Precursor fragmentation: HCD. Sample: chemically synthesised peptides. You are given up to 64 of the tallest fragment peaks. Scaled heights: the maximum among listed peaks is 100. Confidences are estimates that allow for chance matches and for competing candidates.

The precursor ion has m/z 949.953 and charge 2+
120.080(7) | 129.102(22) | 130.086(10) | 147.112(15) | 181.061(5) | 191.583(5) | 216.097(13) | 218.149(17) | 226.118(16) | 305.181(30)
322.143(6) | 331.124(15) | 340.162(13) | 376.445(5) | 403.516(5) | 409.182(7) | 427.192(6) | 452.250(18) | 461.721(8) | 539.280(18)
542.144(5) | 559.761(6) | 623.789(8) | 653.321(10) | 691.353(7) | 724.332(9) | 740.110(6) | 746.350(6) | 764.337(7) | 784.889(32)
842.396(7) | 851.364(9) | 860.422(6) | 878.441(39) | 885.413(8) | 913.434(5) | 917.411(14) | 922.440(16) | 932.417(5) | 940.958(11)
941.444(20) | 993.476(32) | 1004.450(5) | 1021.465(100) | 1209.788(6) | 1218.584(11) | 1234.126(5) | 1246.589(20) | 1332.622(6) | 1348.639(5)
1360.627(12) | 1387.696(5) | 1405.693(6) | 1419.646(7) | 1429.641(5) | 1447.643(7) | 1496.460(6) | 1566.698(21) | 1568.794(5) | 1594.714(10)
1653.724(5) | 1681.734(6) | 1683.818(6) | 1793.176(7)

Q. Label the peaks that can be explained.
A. 120.080: Imm-F, 129.102: y1-H2O, 130.086: y1-NH3, 147.112: y1, 216.097: b2, 218.149: y2, 226.118: internal PQ, 305.181: y3, 331.124: b3, 340.162: internal PQN, 427.192: internal PQNS, 452.250: y4, 539.280: y5, 559.761: b11^2, 623.789: b12^2, 653.321: y6, 724.332: b14^2, 764.337: b7, 784.889: y15^2, 842.396: y16^2, 851.364: b8, 860.422: y8-H2O, 878.441: y8, 932.417: b9-H2O, 940.958: parent-H2O^2, 941.444: parent-NH3^2, 993.476: a10, 1004.450: b10-NH3, 1021.465: b10, 1218.584: a12, 1246.589: b12, 1332.622: a13, 1360.627: b13, 1387.696: y14-H2O, 1405.693: y14, 1419.646: a14, 1429.641: b14-H2O, 1447.643: b14, 1568.794: y15, 1594.714: b15, 1681.734: b16, 1683.818: y16

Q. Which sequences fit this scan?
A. SQDYGGRSVAPQNSFSAK
Confidence in the match: firm, 99%

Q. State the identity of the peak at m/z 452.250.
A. Peak at m/z 452.250, assigned y4: the last 4 residues (FSAK), charge 1+.

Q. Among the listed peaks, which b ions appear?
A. b2, b3, b7, b8, b10, b11, b12, b13, b14, b15 and b16.

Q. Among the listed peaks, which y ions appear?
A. y1, y2, y3, y4, y5, y6, y8, y14, y15 and y16.